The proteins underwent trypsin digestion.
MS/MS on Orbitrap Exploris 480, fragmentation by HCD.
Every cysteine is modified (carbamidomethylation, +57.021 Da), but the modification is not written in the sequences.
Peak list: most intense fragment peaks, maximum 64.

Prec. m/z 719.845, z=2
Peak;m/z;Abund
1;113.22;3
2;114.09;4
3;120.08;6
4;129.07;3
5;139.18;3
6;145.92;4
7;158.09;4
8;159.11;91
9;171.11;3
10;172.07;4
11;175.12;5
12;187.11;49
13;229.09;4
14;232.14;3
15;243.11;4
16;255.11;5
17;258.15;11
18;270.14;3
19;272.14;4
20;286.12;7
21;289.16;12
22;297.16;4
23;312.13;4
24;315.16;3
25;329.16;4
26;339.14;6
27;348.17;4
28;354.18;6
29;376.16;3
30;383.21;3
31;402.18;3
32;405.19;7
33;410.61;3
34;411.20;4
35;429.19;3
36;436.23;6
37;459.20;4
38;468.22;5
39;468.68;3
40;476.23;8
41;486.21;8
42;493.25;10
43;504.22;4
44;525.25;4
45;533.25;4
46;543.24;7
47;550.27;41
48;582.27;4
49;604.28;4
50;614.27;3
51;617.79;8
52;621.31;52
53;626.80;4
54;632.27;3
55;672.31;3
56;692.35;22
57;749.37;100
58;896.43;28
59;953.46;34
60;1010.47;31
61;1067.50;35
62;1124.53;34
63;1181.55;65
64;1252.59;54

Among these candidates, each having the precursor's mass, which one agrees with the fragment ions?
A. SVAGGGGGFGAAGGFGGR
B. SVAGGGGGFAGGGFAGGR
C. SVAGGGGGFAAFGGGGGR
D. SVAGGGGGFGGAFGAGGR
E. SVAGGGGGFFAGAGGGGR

A. A count of matched b and y ions gives 20 for A, 16 for B, 15 for C, 16 for D and 15 for E.

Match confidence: 99%
Peak labels: 120.08 F immonium | 129.07 int AG | 158.09 y1-NH3 | 159.11 a2 | 171.11 int VA | 172.07 int GGG | 175.12 y1 | 187.11 b2 | 229.09 int GGGG | 232.14 y2 | 243.11 int AGGG | 258.15 b3 | 272.14 y3-NH3 | 289.16 y3 | 297.16 b4-H2O | 315.16 b4 | 354.18 b5-H2O | 411.20 b6-H2O | 436.23 y4 | 468.22 b7-H2O | 476.23 y5-NH3 | 493.25 y5 | 525.25 b8-H2O | 533.25 y6-NH3 | 550.27 y6 | 621.31 y7 | 626.80 y16(2+) | 672.31 b9-H2O | 692.35 y8 | 749.37 y9 | 896.43 y10 | 953.46 y11 | 1010.47 y12 | 1067.50 y13 | 1124.53 y14 | 1181.55 y15 | 1252.59 y16